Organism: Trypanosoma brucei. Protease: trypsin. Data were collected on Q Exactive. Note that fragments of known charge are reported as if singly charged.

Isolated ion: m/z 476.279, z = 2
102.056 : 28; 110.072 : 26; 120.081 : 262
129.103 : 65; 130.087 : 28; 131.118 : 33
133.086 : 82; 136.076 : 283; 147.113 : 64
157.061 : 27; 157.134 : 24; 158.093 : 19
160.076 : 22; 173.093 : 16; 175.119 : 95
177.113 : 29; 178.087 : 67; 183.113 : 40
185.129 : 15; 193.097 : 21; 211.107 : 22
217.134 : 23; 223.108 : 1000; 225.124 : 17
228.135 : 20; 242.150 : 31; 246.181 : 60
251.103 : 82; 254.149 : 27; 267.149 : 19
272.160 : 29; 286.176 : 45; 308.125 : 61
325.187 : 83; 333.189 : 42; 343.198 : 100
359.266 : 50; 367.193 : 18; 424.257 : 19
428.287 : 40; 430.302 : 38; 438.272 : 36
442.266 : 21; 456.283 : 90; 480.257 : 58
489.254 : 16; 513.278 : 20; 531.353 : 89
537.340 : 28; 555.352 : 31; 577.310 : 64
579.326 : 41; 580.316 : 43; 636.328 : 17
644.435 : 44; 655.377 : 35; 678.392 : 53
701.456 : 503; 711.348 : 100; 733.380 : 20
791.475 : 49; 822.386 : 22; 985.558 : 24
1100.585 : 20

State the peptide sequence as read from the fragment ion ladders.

Precursor: m/z 476.279; charge: 2+; neutral mass: 950.543 Da.

In the y series, reading runs from the C-terminus and begins at water plus a proton (19.018):
y1 147.113: +128.095 = K
y2 246.181: +99.068 = V
y3 359.266: +113.085 = L/I
y4 430.302: +71.036 = A
y5 531.353: +101.051 = T
y6 644.435: +113.082 = L/I
y7 701.456: +57.021 = G
Whole peptide (MH+) minus the last y ion: 250.09 = a mass that would fit S + Y

b series, reading in from the N-terminus, initial value a proton (1.007):
b2 251.103: +250.096 = a mass that would fit S + Y
b3 308.125: +57.022 = G

Together the steps give [250.096 Da]GLTALVK, with each open stretch written as its mass. Any L could be I.

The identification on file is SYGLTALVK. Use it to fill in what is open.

Gap 250.096 -> SY (250.095)
Peptide mass: 950.544 Da (calculated).

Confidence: confident, 99%
Assigned peaks: y1-18 at 129.103, y1-17 at 130.087, imm Y at 136.076, y1 at 147.113, internal AL-28 at 157.134, internal TA at 173.093, internal AL at 185.129, a2 at 223.108, y2 at 246.181, b2 at 251.103, internal GLT-18 at 254.149, internal GLT at 272.160, internal LTA at 286.176, b3 at 308.125, internal GLTA at 343.198, y3 at 359.266, y4 at 430.302, y5 at 531.353, y6 at 644.435, y7 at 701.456